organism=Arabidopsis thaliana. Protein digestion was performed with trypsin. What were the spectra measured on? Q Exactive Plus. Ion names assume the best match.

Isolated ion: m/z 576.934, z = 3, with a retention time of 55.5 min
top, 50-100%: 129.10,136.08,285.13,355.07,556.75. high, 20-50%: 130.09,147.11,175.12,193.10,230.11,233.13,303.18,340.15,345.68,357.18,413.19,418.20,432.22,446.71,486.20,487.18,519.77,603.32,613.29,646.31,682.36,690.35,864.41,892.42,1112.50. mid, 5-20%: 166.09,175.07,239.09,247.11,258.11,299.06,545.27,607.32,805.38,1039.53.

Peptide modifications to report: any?
Yes. Mods: oxidation on M4.

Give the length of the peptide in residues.
It contains 16 residues.

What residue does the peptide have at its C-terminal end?
Arginine, symbol R.

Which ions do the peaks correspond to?
y11++ at 556.75 | imm Y at 136.08 | y9 at 892.42 | y3 at 303.18 | b3-NH3 at 340.15 | y4 at 418.20 | b4-NH3 at 487.18 | y7++ at 345.68 | y11 at 1112.50 | y7 at 690.35 | y6 at 603.32 | b3 at 357.18 | a2 at 230.11 | y1 at 175.12 | y12++ at 613.29 | b4-H2O at 486.20 | y9++ at 446.71 | y8 at 805.38 | b2 at 258.11 | VM[Oxidation] internal at 247.11

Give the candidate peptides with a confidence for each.
QEVM[Oxidation]IGYSDSGKDAGR
Estimated confidence: almost certain, 99%